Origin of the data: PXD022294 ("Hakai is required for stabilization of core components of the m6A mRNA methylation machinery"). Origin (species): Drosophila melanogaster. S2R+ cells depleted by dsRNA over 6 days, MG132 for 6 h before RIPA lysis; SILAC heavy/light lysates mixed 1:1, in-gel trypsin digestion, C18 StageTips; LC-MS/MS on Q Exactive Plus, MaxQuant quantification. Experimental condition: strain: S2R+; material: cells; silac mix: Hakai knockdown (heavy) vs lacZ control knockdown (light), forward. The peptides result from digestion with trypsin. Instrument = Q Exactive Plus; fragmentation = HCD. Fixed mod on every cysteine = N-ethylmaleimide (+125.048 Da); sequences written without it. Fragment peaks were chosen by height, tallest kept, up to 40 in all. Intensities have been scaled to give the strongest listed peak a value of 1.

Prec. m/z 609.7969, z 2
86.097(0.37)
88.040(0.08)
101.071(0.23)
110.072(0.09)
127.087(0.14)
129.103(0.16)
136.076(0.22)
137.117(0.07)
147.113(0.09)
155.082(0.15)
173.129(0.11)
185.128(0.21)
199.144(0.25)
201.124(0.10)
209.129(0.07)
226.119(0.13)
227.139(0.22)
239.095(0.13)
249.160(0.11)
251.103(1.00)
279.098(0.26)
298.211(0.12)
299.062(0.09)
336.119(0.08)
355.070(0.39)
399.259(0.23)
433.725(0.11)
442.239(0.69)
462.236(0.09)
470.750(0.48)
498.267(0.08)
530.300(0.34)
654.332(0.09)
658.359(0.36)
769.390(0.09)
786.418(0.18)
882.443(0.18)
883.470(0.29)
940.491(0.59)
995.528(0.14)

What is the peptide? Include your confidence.
DYGPQQMTLR(+10.01)
How sure: 0.99

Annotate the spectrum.
imm(L/I) 86.097, a1 88.040, imm(Q) 101.071, internal GP-CO 127.087, imm(Y) 136.076, internal GP 155.082, y1 185.128, internal PQ 226.119, a2 251.103, b2 279.098, y2 298.211, b3 336.119, y3 399.259, y7-NH3²⁺ 433.725, y7²⁺ 442.239, y8-NH3²⁺ 462.236, y8²⁺ 470.750, y4 530.300, y5 658.359, y6-NH3 769.390, y6 786.418, y7 883.470, y8 940.491

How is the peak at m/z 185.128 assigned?
Peak at m/z 185.128, assigned y1: the last residue (R), charge 1+.